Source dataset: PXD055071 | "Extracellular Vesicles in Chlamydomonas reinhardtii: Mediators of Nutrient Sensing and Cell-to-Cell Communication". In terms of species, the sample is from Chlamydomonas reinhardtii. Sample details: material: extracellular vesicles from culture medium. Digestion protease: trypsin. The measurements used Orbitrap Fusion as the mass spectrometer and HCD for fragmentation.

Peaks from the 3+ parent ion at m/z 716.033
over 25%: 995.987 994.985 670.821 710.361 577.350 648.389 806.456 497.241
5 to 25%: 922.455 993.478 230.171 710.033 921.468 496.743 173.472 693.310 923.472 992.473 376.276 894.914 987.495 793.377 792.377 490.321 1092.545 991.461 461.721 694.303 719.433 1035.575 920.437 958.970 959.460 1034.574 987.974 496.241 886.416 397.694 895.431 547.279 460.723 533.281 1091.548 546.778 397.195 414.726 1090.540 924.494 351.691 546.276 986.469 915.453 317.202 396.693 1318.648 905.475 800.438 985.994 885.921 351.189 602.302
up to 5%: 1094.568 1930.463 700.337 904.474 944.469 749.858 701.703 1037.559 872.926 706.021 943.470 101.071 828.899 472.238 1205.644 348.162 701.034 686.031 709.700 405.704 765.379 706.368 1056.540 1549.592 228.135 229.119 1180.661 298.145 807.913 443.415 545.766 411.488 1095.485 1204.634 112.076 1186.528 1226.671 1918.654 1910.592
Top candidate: (+229.16)-SSEC(+57.02)VQAVLDSAASNK(+229.16) and a sodium ion in place of a proton (+21.982 Da), position not fixed by the fragments (probable)
Species: Chlamydomonas reinhardtii
Matched peaks: 710.361 -> precursor-NH3 3+; 577.350 -> y3; 648.389 -> y4; 806.456 -> y6; 230.171 -> intact tag; 710.033 -> precursor-H2O 3+; 693.310 -> b4; 376.276 -> y1; 793.377 -> b5 iso1; 792.377 -> b5; 490.321 -> y2; 991.461 -> b7; 719.433 -> y5; 920.437 -> b6; 533.281 -> b3; 1091.548 -> b8 iso1; 1090.540 -> b8; 915.453 -> y15 2+; 317.202 -> b1; 944.469 -> y7 iso1; 943.470 -> y7; 101.071 -> immonium Q; 472.238 -> y7 2+; 1056.540 -> y8; 1226.671 -> y10